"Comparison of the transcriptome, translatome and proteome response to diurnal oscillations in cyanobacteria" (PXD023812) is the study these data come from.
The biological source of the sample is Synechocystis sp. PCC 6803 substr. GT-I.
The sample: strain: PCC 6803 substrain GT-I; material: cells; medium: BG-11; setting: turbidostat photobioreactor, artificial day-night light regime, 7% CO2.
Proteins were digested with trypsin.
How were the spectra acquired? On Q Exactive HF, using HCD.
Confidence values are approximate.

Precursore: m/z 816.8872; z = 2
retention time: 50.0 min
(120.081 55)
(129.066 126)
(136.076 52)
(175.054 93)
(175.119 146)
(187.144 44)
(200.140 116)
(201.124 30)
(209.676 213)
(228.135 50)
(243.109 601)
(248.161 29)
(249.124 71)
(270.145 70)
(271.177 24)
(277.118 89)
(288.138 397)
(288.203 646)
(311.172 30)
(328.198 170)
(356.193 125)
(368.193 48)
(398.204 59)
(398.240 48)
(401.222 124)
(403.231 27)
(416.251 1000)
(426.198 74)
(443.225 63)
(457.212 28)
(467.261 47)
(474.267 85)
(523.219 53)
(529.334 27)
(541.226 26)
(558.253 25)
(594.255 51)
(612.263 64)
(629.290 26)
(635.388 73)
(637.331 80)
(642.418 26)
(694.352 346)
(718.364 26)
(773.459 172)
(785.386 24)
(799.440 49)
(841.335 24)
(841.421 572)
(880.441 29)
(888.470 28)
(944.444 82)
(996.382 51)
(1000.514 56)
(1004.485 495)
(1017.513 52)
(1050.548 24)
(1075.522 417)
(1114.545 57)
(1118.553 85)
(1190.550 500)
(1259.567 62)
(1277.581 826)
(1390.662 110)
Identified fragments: [(175.119, "y1 +R"), (288.203, "y2 +L"), (403.231, "y3 +D"), (474.267, "y4 +A"), (637.331, "y5 +Y"), (694.352, "y6 +G"), (841.421, "y7 +F"), (1004.485, "y8 +Y"), (1075.522, "y9 +A"), (1190.550, "y10 +D"), (1277.581, "y11 +S"), (1390.662, "y12 +L"), (129.066, "b2 +GA"), (243.109, "b3 +N"), (356.193, "b4 +L"), (443.225, "b5 +S"), (558.253, "b6 +D"), (629.290, "b7 +A"), (271.177, "y2-NH3"), (1259.567, "y11-H2O"), (426.198, "b5-NH3"), (541.226, "b6-NH3"), (612.263, "b7-NH3"), (328.198, "a4"), (200.140, "internal-NL-CO"), (201.124, "internal-LS"), (228.135, "internal-NL"), (120.081, "imm F"), (136.076, "imm Y")]
Interpretation: GANLSDAYFGYADLR
Probability correct: 0.99
Not ruled out: none close
Modified residues: none
Formula: C73H105N19O24
Theoretical neutral mass: 1631.7580 Da
Backbone bonds with an ion: 13 of 14
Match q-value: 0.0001
Observed mass: 1631.760 Da
Stretches of unproven order: G1-A2